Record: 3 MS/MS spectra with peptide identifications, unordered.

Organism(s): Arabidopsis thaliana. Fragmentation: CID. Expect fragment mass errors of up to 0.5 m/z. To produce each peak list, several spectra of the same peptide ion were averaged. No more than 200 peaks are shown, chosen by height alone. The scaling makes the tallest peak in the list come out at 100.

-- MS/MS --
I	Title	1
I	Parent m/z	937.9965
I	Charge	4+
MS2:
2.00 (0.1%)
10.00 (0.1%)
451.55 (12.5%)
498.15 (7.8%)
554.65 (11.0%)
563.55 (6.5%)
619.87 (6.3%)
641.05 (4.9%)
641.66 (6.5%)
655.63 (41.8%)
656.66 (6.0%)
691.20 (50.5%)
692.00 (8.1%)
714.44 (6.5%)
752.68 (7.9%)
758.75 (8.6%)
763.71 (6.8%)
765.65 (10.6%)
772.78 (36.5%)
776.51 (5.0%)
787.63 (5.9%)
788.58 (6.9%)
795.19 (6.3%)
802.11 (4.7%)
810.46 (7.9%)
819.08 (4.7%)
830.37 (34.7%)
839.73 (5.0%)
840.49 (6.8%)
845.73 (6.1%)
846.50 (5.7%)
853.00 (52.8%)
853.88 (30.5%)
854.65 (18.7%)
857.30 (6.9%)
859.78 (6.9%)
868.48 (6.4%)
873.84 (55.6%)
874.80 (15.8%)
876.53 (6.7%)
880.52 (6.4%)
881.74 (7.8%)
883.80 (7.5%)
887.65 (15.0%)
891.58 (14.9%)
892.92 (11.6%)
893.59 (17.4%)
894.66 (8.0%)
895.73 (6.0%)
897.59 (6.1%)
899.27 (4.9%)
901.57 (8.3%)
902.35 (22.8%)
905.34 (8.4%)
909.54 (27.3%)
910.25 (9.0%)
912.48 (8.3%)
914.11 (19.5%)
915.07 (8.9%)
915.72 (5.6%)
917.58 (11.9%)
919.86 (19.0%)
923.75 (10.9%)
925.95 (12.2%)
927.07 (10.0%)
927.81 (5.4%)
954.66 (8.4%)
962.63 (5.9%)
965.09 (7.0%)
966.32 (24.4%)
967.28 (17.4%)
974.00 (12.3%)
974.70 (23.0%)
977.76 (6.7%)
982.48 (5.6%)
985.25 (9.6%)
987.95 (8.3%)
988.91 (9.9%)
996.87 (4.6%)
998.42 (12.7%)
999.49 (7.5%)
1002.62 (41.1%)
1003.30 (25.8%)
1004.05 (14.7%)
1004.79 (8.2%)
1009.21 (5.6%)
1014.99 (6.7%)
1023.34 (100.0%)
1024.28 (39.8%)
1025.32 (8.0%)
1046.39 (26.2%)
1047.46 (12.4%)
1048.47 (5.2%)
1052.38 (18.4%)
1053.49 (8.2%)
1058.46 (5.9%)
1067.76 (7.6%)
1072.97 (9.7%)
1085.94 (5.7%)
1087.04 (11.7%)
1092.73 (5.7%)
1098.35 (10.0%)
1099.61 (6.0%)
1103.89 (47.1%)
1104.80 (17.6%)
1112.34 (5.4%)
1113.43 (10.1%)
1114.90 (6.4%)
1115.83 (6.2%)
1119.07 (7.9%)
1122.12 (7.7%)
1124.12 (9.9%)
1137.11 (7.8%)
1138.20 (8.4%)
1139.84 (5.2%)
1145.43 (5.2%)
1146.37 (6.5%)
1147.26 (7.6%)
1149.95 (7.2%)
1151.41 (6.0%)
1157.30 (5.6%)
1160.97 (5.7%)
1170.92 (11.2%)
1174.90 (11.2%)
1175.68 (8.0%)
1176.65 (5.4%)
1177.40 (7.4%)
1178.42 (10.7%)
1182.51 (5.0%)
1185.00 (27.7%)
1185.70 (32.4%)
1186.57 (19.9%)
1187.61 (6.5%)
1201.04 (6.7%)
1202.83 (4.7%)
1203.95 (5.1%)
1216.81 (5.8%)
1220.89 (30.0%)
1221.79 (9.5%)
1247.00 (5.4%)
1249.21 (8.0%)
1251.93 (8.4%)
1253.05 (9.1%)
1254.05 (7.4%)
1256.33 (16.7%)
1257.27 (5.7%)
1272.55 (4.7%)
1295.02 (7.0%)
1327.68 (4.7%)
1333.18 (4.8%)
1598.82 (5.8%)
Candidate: (itraq8)-LHEVAASLIAAYDSGEIPSALEEGQGAWQK(itraq8)
Reliability: 99%
Other possibilities: none in contention
Backbone bonds with an ion: 12 of 29
Identified fragments: 451.55 y1, 655.63 b10(2+), 691.20 b11(2+), 765.65 y3, 772.78 b12(2+), 830.37 b13(2+), 853.00 y13(2+), 873.84 b14(2+), 876.53 y5-NH3, 893.59 y5, 894.66 y5 M+1, 902.35 b15(2+), 909.54 y14(2+), 974.00 y15(2+), 1002.62 y16(2+), 1023.34 b17(2+), 1046.39 y17(2+), 1103.89 y18(2+), 1185.00 y19(2+), 1220.89 y20(2+), 1256.33 y21(2+)

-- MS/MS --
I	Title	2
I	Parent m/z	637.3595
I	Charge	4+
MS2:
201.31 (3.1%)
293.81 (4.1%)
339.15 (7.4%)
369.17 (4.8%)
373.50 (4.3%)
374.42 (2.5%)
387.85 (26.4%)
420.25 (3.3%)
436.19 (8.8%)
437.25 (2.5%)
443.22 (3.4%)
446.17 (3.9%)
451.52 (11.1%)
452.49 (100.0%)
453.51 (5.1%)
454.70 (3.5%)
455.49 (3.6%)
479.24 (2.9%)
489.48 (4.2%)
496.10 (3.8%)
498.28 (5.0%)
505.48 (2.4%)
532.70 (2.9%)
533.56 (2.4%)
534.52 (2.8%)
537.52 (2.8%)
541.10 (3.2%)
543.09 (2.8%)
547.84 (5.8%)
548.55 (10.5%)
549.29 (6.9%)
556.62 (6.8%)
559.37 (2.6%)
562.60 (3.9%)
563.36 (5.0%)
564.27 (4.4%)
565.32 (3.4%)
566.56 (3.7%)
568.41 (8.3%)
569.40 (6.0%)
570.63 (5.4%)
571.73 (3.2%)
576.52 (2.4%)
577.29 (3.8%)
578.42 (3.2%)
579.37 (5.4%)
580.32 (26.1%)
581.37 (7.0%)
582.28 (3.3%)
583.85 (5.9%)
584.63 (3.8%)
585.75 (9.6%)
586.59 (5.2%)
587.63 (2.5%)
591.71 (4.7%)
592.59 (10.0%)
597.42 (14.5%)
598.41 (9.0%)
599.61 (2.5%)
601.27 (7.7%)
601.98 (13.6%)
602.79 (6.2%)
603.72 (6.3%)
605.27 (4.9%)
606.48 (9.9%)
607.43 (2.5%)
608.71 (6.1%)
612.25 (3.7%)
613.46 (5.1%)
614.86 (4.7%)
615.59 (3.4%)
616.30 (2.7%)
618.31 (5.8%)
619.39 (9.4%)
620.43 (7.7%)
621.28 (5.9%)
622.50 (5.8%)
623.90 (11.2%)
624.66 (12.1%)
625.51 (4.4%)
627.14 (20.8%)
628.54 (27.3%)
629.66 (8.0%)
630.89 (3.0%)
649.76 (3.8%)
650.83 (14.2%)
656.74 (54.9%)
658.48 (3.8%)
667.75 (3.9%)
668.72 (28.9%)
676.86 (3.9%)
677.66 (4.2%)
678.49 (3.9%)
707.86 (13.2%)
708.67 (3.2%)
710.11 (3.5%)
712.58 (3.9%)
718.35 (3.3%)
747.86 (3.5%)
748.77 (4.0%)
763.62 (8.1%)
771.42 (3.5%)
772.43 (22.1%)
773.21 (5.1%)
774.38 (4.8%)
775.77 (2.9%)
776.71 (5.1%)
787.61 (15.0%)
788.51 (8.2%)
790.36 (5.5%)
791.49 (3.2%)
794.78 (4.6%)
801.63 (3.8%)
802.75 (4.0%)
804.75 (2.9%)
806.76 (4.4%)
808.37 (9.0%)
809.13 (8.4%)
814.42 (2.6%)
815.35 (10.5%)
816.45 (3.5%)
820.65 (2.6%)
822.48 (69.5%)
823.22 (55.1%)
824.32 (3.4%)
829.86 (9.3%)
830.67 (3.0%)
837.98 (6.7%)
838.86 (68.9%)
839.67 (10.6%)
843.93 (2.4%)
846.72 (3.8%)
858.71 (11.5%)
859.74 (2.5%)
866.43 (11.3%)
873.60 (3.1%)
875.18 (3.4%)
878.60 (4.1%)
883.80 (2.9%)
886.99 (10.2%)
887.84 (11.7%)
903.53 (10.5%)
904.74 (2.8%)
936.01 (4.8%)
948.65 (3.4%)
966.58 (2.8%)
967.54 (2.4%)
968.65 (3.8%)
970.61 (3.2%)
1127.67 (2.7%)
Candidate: (itraq8)-DC(cam)PPPPGSVK(itraq8)PPSGGGK(itraq8)
Reliability: 99%
Other possibilities: none in contention
Backbone bonds with an ion: 7 of 16
Identified fragments: 387.85 b4(2+), 420.25 b1, 451.52 y1, 452.49 y7(2+), 580.32 b2, 581.37 b2 M+1, 597.42 b9-H2O(2+), 606.48 b9(2+), 656.74 y15(3+), 668.72 y8(2+), 822.48 b10(2+), 838.86 y12(2+), 886.99 y13(2+), 903.53 y7

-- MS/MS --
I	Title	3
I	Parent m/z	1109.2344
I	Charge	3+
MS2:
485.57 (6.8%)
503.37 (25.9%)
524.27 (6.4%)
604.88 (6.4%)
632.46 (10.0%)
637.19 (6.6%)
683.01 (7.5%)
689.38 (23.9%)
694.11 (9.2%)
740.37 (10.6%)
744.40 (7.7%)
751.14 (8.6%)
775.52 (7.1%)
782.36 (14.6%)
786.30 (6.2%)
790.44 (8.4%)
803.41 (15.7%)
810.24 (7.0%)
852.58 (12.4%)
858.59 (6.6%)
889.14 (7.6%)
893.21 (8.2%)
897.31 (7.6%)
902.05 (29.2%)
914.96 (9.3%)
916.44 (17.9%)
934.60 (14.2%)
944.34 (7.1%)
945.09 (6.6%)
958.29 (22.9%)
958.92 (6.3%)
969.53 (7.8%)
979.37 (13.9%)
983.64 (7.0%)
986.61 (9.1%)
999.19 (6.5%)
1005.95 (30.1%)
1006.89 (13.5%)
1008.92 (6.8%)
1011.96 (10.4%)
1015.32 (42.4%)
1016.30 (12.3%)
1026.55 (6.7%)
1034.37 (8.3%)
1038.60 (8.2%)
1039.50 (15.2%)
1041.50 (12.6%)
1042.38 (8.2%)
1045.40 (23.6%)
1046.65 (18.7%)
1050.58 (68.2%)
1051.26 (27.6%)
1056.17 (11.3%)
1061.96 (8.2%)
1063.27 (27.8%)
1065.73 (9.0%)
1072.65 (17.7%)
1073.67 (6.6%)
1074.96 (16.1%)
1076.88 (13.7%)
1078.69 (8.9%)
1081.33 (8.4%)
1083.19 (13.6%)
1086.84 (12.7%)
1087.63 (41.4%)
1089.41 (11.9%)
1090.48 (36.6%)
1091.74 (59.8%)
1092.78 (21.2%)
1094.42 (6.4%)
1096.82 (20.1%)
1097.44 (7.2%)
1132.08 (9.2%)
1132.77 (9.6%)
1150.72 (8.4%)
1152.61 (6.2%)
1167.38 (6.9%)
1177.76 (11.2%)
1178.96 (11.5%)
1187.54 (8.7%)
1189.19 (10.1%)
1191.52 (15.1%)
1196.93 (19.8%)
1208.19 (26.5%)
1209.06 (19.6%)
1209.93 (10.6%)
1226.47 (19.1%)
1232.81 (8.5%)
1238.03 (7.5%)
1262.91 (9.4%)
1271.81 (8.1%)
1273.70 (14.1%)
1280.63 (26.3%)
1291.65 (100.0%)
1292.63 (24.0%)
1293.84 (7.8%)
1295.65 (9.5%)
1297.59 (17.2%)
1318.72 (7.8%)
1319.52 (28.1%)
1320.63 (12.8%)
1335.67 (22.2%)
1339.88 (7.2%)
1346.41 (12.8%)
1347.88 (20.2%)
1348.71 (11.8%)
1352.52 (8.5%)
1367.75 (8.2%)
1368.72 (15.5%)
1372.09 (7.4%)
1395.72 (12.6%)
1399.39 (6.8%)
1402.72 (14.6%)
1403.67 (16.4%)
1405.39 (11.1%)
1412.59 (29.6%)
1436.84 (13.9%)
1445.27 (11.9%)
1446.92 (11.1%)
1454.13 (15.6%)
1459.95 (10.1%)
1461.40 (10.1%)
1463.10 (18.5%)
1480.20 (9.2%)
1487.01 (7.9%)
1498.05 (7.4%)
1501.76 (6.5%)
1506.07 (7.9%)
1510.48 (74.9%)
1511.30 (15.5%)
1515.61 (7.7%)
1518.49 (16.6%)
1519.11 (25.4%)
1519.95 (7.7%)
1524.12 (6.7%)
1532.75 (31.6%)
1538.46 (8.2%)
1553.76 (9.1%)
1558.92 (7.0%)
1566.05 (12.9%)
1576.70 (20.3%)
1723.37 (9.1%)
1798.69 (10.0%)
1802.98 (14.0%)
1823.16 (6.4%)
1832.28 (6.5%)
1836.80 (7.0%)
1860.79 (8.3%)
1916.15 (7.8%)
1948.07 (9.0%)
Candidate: (itraq8)-ASITLSQATNPEADVLLAYEMNGETLNR
Reliability: 99%
Other possibilities: none in contention
Backbone bonds with an ion: 15 of 27
Identified fragments: 503.37 y4, 632.46 y5, 689.38 y6, 786.30 y7-NH3, 790.44 b5, 803.41 y7, 852.58 b14(2+), 902.05 b15(2+), 916.44 y8-H2O, 934.60 y8, 969.53 y17(2+), 1005.95 b17-H2O(2+) or b7, 1015.32 b17(2+), 1050.58 b18(2+), 1074.96 y19(2+), 1132.08 b19(2+), 1177.76 b9, 1196.93 b20(2+), 1226.47 y10, 1273.70 b10-H2O, 1291.65 b10, 1292.63 b10 M+1, 1297.59 y11, 1319.52 b22(2+), 1347.88 b23(2+), 1510.48 b26-H2O(2+), 1802.98 b15, 1916.15 b16